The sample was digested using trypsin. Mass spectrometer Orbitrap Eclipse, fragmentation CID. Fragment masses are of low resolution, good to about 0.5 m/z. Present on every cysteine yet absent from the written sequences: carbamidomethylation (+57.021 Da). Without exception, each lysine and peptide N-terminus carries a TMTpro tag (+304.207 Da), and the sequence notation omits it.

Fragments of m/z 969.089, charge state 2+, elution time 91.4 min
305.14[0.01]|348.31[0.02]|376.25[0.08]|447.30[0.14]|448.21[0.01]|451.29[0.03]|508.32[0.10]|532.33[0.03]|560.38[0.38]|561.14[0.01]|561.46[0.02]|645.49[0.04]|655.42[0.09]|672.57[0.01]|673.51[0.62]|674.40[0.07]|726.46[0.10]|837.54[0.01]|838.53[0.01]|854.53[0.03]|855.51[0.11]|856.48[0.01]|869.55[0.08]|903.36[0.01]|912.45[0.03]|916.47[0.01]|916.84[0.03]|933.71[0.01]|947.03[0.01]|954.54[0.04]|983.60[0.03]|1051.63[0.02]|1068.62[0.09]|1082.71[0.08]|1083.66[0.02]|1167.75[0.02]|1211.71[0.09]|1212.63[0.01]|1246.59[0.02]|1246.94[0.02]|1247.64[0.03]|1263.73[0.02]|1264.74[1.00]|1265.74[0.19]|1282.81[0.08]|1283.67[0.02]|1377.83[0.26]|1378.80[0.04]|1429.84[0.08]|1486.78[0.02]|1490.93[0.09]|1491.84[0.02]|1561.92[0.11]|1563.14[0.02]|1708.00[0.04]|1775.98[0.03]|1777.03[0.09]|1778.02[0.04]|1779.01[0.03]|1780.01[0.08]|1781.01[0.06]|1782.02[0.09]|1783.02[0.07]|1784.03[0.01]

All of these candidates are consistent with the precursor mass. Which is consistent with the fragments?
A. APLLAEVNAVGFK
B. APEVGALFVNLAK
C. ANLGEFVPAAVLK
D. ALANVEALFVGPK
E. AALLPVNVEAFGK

E

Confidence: high
Fragment matches: 1264.74 = y9; 673.51 = b4; 560.38 = b3; 1377.83 = y10; 447.30 = b2; 1561.92 = y12; 855.51 = y5; 508.32 = y2; 726.46 = y4; 655.42 = y3 or b4-H2O; 1211.71 = b9; 1490.93 = y11; 1068.62 = y7; 1282.81 = b10; 869.55 = b6; 1429.84 = b11; 1082.71 = b8; 376.25 = b1; 674.40 = b4 isotope; 1378.80 = y10 isotope; 645.49 = a4; 954.54 = y6; 1247.64 = y9-NH3; 532.33 = a3; 451.29 = y1; 983.60 = b7; 1486.78 = b12; 1491.84 = y11 isotope; 1246.59 = y9-H2O; 1083.66 = b8 isotope; 348.31 = a1; 1283.67 = b10 isotope; 1212.63 = b9 isotope; 448.21 = b2 isotope; 856.48 = y5 isotope